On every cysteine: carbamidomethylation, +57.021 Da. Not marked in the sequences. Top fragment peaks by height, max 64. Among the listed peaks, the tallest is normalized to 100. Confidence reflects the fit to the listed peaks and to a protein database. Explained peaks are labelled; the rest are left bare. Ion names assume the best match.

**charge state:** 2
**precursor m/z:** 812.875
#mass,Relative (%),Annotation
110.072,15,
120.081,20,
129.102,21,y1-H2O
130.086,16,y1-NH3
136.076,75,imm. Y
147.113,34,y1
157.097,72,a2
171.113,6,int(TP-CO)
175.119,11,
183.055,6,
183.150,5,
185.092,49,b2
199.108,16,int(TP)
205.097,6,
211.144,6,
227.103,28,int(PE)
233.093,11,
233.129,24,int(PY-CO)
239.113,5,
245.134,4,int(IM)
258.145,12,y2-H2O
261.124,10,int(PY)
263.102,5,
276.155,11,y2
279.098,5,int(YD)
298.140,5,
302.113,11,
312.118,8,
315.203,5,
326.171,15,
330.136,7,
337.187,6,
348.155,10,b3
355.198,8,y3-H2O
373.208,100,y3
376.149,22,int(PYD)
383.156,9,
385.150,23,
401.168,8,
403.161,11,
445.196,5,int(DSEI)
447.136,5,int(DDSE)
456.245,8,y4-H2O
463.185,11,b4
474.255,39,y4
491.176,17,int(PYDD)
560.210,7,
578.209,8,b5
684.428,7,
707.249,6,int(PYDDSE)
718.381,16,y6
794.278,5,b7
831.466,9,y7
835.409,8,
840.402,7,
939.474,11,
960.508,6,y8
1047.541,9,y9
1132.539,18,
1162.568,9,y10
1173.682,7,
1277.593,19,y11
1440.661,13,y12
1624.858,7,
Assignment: SPYDDSEIMLTPEK
How sure: 99%
Modified residues: none; Calculated monoisotopic mass: 1623.7338 Da; Explained intensity: 72%; Backbone bonds with an ion: 11 of 13; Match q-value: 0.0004; Measured neutral mass: 1623.735 Da

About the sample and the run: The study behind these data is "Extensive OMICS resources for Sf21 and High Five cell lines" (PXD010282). Species in the dataset: Spodoptera frugiperda and Trichoplusia ni. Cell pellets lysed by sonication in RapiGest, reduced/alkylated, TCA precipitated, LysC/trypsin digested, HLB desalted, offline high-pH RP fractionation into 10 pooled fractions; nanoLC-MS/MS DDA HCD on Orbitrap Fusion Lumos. Digestion was done with trypsin. The peak lists were processed by MaxQuant, which moves fragments of known charge to their 1+ m/z.